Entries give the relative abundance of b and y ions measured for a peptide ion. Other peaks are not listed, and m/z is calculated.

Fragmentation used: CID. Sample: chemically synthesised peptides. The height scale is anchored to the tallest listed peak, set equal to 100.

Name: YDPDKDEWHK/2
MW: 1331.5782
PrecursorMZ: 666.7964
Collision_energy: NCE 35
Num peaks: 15
279.0975 2 b2
421.7114 3 y6^2+
470.2510 4 y3
527.7513 100 y8^2+
585.2647 4 y9^2+
593.7437 5 b9^2+
599.2936 4 y4
714.3206 4 y5
734.2991 3 b6
842.4155 5 y6
863.3417 4 b7
957.4424 1 y7
1049.4210 2 b8
1054.4952 6 y8
1186.4800 3 b9

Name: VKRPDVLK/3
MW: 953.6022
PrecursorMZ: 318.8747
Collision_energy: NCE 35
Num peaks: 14
130.6021 7 y2^2+
147.1128 6 y1
228.1707 2 b2
260.1969 2 y2
286.1761 4 y5^2+
298.6794 12 b5^2+
348.2136 4 b6^2+
359.2653 7 y3
364.2267 32 y6^2+
384.2718 2 b3
404.7556 15 b7^2+
428.2742 100 y7^2+
571.3450 1 y5
596.3515 2 b5

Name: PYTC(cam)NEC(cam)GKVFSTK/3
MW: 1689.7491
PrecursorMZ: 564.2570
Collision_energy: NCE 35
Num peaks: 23
261.1234 10 b2
335.1925 2 y3
362.1711 3 b3
463.7419 12 y8^2+
482.2609 7 y4
522.2017 2 b4
528.2631 4 y9^2+
555.7208 2 b9^2+
581.3293 7 y5
585.2846 4 y10^2+
605.2550 2 b10^2+
636.2446 1 b5
665.2999 17 y11^2+
678.7892 2 b11^2+
709.4243 1 y6
715.8238 100 y12^2+
765.2872 4 b6
766.4457 7 y7
772.8290 2 b13^2+
797.3554 38 y13^2+
926.4764 4 y8
982.3394 1 b8
1169.5619 1 y10

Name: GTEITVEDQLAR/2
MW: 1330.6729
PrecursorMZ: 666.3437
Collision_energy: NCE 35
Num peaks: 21
246.1561 14 y2
288.1190 10 b3
359.2401 10 y3
401.2031 13 b4
466.2458 5 y8^2+
487.2987 13 y4
502.2508 19 b5
522.7878 3 y9^2+
587.3091 14 y10^2+
601.3192 27 b6
602.3256 45 y5
637.8329 11 y11^2+
730.3618 10 b7
731.3682 100 y6
830.4366 56 y7
845.3887 6 b8
931.4843 84 y8
973.4473 7 b9
1044.5684 12 y9
1086.5314 19 b10
1157.5685 12 b11

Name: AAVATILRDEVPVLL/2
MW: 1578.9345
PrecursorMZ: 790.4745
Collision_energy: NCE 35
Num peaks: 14
245.1860 2 y2
441.3072 48 y4
540.3755 4 y5
570.3246 3 b11^2+
618.8510 6 b12^2+
640.4028 1 b7
668.3852 18 b13^2+
724.9272 26 b14^2+
796.5040 1 b8
940.5462 2 y8
1040.5735 6 b10
1053.6302 2 y9
1139.6418 100 b11
1335.7631 6 b13

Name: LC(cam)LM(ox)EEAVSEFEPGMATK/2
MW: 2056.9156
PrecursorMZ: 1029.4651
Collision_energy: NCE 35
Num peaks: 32
319.1976 2 y3
387.2061 2 b3
507.2596 3 y5
534.2415 2 b4
604.3123 81 y6
663.2841 4 b5
698.3267 2 y13^2+
733.3549 19 y7
762.8480 4 y14^2+
792.3267 10 b6
836.3657 3 y15^2+
863.3638 14 b7
880.4233 29 y8
892.9077 9 y16^2+
962.4322 54 b8
972.9230 5 y17^2+
1009.4659 21 y9
1049.4642 5 b9
1096.4979 100 y10
1178.5068 9 b10
1195.5664 32 y11
1266.6035 21 y12
1325.5752 19 b11
1395.6461 14 y13
1454.6178 65 b12
1524.6886 10 y14
1551.6705 1 b13
1671.7240 4 y15
1739.7325 9 b15
1784.8081 3 y16
1810.7697 8 b16
1911.8173 4 b17

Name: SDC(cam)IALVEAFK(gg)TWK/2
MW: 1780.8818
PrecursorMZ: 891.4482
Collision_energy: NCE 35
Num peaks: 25
333.1921 5 y2
363.0969 8 b3
434.2398 22 y3
476.1810 4 b4
512.2665 2 y7^2+
547.2181 14 b5
561.8007 1 y8^2+
660.3021 24 b6
674.8319 4 b11^2+
676.3777 31 y4
710.4034 2 y11^2+
759.3705 28 b7
790.4187 11 y12^2+
818.3954 1 b13^2+
823.4461 37 y5
959.4503 14 b9
1023.5258 100 y7
1106.5187 14 b10
1122.5942 69 y8
1235.6783 39 y9
1306.7155 34 y10
1348.6566 12 b11
1419.7994 4 y11
1449.7042 5 b12
1635.7836 7 b13

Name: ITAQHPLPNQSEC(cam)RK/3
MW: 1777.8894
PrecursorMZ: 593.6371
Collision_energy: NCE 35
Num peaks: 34
215.1390 5 b2
232.1259 1 y3^2+
286.1761 1 b3
303.2139 3 y2
340.1632 4 y5^2+
381.2189 1 b7^2+
404.1925 2 y6^2+
414.2347 5 b4
429.7452 1 b8^2+
461.2140 3 y7^2+
463.2446 9 y3
486.7667 3 b9^2+
509.7404 44 y8^2+
550.7960 20 b10^2+
551.2936 34 b5
566.2824 10 y9^2+
614.8088 100 y10^2+
648.3464 4 b6
658.8333 2 b12^2+
679.3192 16 y5
683.3383 52 y11^2+
738.8486 13 b13^2+
747.3676 10 y12^2+
761.4304 15 b7
782.8861 74 y13^2+
807.3777 7 y6
816.8992 10 b14^2+
833.4099 36 y14^2+
921.4207 3 y7
972.5261 3 b9
1018.4734 10 y8
1100.5847 1 b10
1131.5575 1 y9
1228.6102 4 y10

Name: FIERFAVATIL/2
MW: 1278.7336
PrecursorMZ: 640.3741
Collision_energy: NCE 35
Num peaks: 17
245.1860 11 y2
346.2336 6 y3
417.2708 17 y4
467.7609 3 b8^2+
510.2979 25 y9^2+
516.3392 19 y5
518.2847 42 b9^2+
546.3035 6 b4
566.8398 14 y10^2+
574.8268 100 b10^2+
587.3763 6 y6
734.4447 3 y7
764.4090 11 b6
863.4774 42 b7
934.5145 31 b8
1019.5884 6 y9
1035.5621 39 b9

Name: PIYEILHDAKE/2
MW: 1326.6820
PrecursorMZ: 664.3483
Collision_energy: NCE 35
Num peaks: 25
211.1441 11 b2
276.1554 10 y2
347.1925 24 y3
374.2074 10 b3
433.7422 2 b7^2+
462.2195 22 y4
477.7482 1 y8^2+
491.2556 9 b8^2+
503.2500 25 b4
526.7742 10 b9^2+
559.2798 28 y9^2+
590.8217 100 b10^2+
599.2784 53 y5
615.8219 7 y10^2+
616.3341 32 b5
712.3624 29 y6
729.4182 28 b6
825.4465 22 y7
866.4771 23 b7
954.4891 22 y8
981.5040 62 b8
1052.5411 75 b9
1117.5524 70 y9
1180.6361 4 b10
1230.6365 4 y10

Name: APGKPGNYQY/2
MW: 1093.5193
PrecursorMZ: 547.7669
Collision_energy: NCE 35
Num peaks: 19
169.0972 3 b2
182.0812 6 y1
226.1186 2 b3
310.1397 5 y2
354.2136 20 b4
393.2007 3 b8^2+
435.2112 1 y7^2+
457.2299 43 b9^2+
463.7220 3 y8^2+
473.2031 3 y3
508.2878 2 b6
512.2484 100 y9^2+
622.3307 8 b7
741.3203 41 y6
785.3940 15 b8
869.4152 2 y7
913.4526 11 b9
926.4366 19 y8
1023.4894 1 y9

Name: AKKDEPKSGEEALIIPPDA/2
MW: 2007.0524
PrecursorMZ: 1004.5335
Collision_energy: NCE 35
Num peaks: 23
302.1347 3 y3
328.2343 2 b3
399.1874 54 y4
512.2715 4 y5
572.3038 3 b5
692.3594 1 b13^2+
748.9014 6 b14^2+
797.4516 3 b7
805.4434 23 b15^2+
853.9698 9 b16^2+
902.4962 2 b17^2+
904.9675 2 y17^2+
941.5051 2 b9
960.0096 17 b18^2+
969.0150 2 y18^2+
1070.5476 2 b10
1199.5902 2 b11
1270.6273 2 b12
1383.7114 3 b13
1436.7632 3 y14
1496.7955 13 b14
1565.8058 1 y15
1609.8795 100 b15

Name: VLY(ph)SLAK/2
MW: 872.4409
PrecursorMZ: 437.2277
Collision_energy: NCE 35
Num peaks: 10
147.1128 2 y1
213.1598 16 b2
218.1499 1 y2
387.6935 7 y6^2+
418.2660 4 y4
456.1894 3 b3
656.3055 1 b5
661.2957 100 y5
727.3426 2 b6
774.3798 17 y6